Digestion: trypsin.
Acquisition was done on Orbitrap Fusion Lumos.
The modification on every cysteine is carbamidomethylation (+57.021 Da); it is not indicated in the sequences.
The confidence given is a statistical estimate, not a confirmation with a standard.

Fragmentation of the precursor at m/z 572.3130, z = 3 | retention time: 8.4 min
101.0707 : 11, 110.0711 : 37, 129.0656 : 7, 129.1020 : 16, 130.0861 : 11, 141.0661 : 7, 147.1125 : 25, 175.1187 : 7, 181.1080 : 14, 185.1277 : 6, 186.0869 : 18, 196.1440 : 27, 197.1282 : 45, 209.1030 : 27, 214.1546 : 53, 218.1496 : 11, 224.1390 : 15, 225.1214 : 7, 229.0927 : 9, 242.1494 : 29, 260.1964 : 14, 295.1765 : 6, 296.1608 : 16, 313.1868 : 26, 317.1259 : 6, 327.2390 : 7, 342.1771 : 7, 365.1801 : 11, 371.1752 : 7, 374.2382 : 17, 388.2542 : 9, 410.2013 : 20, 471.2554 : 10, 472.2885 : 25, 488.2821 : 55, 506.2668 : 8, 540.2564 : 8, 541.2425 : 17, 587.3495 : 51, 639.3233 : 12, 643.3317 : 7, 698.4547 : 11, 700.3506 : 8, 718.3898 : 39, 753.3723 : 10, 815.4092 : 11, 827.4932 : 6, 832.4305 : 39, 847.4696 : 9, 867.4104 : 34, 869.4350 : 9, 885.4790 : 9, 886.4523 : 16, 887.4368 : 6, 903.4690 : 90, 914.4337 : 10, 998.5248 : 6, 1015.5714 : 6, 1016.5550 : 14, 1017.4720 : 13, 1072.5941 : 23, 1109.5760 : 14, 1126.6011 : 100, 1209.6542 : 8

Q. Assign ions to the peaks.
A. H immonium (110.07), y1 (175.12), a2 (181.11), b2 (209.10), y4 (472.29), b5 (506.27), b6 (643.33), y6 (698.45), b7 (700.35), b14-H2O++ (718.39), y7 (827.49), y9 (1015.57), b10 (1017.47), y10 (1072.59), y11 (1209.65)

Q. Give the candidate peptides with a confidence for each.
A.
  HAPSLHGSTELLPLSR | 0.99

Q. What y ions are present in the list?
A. y1, y4, y6, y7, y9, y10 and y11.